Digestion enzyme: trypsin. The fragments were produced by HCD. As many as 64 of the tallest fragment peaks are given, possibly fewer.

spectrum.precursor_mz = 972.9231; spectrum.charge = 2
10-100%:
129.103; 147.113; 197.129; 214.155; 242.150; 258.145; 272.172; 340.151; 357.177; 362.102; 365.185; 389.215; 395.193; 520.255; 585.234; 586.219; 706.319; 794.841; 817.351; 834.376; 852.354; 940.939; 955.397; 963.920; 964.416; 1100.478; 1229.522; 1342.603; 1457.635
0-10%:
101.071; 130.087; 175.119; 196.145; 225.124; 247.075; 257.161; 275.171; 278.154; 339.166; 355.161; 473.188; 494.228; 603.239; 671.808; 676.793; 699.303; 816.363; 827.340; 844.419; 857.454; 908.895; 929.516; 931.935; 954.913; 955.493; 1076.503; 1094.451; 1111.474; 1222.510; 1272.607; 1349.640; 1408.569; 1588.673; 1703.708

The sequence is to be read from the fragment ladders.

Precursor m/z 972.9231, charge 2+, neutral mass 1943.832 Da.

y ions read from the C-terminal end; the starting point is water plus a proton (19.018):
y1 147.113: +128.095 = K
y2 275.171: +128.058 = Q
y3 389.215: +114.044 = N
y4 520.255: +131.040 = M
y 706.319: +186.064 = a mass that would fit W, or A + D, or E + G
y 834.376: +128.057 = Q
y 1100.478: +266.102 = a mass that would fit E + H
y 1229.522: +129.044 = E
y 1342.603: +113.081 = L/I
y 1457.635: +115.032 = D
y 1588.673: +131.038 = M
y 1703.708: +115.035 = D
End of the y ladder to MH+: 241.13 = a mass that would fit L/I + Q

b ions: N-terminus first, starting mass one proton (1.007):
b2 242.150: +241.143 = a mass that would fit L/I + Q
b3 357.177: +115.027 = D
b5 603.239: +246.062 = a mass that would fit D + M
b 1111.474: +508.235 = a gap that this step does not resolve

What the steps support is <241.143>DMDLE<266.102>Q<186.064>MNQK; they leave the rest open. I and L are not distinguished.

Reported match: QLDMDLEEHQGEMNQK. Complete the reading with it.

241.143: QL, 241.143 by calculation
266.102: EH, 266.102 by calculation
186.064: GE, 186.064 by calculation
The peptide's calculated mass is 1943.835 Da.

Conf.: 0.99
Matched peaks: 964.42: precursor-NH3 2+, 963.92: precursor-H2O 2+, 706.32: y6, 586.22: b5-NH3, 214.16: a2, 129.10: y1-H2O, 147.11: y1, 1100.48: y9, 520.26: y4, 357.18: b3, 1229.52: y10, 834.38: y7, 389.22: y3, 340.15: b3-NH3, 585.23: b5-H2O, 1342.60: y11, 242.15: b2, 258.15: y2-NH3, 362.10: internal-DMD, 817.35: y7-NH3, 794.84: y13 2+, 852.35: y14 2+, 1457.64: y12, 339.17: b3-H2O, 130.09: y1-NH3, 671.81: y11 2+, 275.17: y2, 1703.71: y14, 1222.51: b10-NH3, 225.12: b2-NH3, 1408.57: b12-NH3, 1094.45: b9-NH3, 1111.47: b9, 101.07: a1, 247.08: internal-DM, 1588.67: y13, 816.36: y7-H2O, 257.16: y2-H2O, 603.24: b5, 699.30: b6-NH3, 908.90: y15 2+